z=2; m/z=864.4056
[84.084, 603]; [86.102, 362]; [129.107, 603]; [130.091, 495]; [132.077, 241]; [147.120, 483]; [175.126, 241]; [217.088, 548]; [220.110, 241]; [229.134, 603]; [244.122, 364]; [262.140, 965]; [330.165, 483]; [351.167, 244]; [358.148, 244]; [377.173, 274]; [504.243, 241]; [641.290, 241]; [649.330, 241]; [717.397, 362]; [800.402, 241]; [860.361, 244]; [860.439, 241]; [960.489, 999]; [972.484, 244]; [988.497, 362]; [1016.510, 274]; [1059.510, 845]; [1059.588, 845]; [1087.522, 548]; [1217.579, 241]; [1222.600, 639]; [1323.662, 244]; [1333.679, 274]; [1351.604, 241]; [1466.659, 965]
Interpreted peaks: 262.14 y2+ +DK | 377.17 y3+ +D | 641.29 y5+ +YT | 217.09 b2+ +SE | 330.17 b3+ +L | 649.33 b5+ +YR | 860.44 b7+ +PN | 988.50 b8+ +Q | 1217.58 y10-H2O+ | 1333.68 b11-H2O+
Best candidate: SELYRPNQVYTDDK
How sure: 99%
Mods: none
Elemental formula: C75H114N20O27
Theoretical neutral mass: 1726.8162 Da
Backbone bonds with an ion: 8 of 13
Order taken from the database: S1-E2, Y4-R5, P6-N7, Y10-T11, D13-K14

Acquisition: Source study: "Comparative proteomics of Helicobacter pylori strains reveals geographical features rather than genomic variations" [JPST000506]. Digest: trypsin.